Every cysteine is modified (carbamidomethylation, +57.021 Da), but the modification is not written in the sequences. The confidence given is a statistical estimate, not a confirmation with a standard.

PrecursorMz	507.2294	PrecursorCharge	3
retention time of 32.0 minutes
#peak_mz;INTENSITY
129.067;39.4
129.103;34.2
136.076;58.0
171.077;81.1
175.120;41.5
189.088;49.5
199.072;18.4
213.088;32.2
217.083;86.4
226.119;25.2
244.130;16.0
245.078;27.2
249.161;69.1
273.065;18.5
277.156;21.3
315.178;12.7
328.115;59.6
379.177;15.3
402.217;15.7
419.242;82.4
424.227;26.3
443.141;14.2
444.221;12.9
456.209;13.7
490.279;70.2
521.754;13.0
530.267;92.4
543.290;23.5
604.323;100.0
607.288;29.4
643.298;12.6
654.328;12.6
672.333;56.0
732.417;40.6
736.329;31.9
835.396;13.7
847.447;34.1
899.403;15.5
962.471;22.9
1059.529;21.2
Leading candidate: TDEDPDDKNAPFR
Confidence: confident, 99%
Lower-ranked matches: none
Elemental formula: C63H94N18O26; Theoretical neutral mass: 1518.6587 Da; Error: +5.1 ppm; Bonds covered: 9 of 12; From protein: WD repeat-containing protein 44 (WDR44, Q5JSH3); Stretches of unproven order: T1-D2, E3-D4, P11-F12
Fragment annotation: y(1) +R (175.120); y(3) +PF (419.242); y(4) +A (490.279); y(5) +N (604.323); y(6) +K (732.417); y(7) +D (847.447); y(7)++ (424.227); y(8) +D (962.471); y(9) +P (1059.529); y(9)++ (530.267); b(2) +TD (217.083); y(3)-NH3 (402.217); y(9)-NH3++ (521.754); y(11)-H2O++ (643.298); b(2)-H2O (199.072); b(3)-H2O (328.115); b(4)-H2O (443.141); a(2) (189.088); int DP (213.088); int DK (244.130); int DE (245.078); int PDDK (456.209)

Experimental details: Derived from Homo sapiens. Fragmentation = HCD.